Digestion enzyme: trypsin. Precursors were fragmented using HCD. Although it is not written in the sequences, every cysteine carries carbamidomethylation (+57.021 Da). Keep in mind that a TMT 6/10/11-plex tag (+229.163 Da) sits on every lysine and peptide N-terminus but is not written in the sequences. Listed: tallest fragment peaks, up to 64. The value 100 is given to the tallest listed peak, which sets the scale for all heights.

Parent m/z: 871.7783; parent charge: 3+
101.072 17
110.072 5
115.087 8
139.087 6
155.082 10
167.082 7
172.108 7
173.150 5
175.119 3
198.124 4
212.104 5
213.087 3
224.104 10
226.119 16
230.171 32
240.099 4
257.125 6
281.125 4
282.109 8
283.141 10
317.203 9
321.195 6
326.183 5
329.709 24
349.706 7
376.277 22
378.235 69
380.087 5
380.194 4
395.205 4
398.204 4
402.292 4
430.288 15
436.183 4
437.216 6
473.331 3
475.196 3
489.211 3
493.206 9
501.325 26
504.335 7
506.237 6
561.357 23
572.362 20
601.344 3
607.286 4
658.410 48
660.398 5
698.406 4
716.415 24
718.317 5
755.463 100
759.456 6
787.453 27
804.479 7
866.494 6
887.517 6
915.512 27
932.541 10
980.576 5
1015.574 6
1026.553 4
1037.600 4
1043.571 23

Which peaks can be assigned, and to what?
y1+ 376.28
y2+ 504.34
y3+ 561.36
y4+ 658.41
y4++ 329.71
y5+ 755.46
y5++ 378.24
y7+ 980.58
y8+ 1037.60
b1+ 317.20
b2+ 430.29
b3+ 501.33
b4+ 572.36
b6+ 716.42
b7+ 787.45
b8+ 915.51
b9+ 1043.57
y4-NH3++ 321.20
y6-NH3+ 866.49
b6-H2O+ 698.41
b9-NH3+ 1026.55
a2+ 402.29
a3+ 473.33
a7+ 759.46
a8+ 887.52
a9+ 1015.57
internal PG 155.08
internal QP-CO 198.12
internal PGG 212.10
internal PD 213.09
internal QP 226.12
internal QQ 257.13
internal GPQ 283.14
internal PDS(ph) 380.09
internal GPQP 380.19
internal PGGPQ 437.22
Imm-Q 101.07
whole tag 230.17

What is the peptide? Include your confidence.
  SLAASGAQQPDS(ph)PGGPQPPGQK (confidence 99%)

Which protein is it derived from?
Intracellular hyaluronan-binding protein 4 (Habp4, Q9JKS5), residues 97 to 118.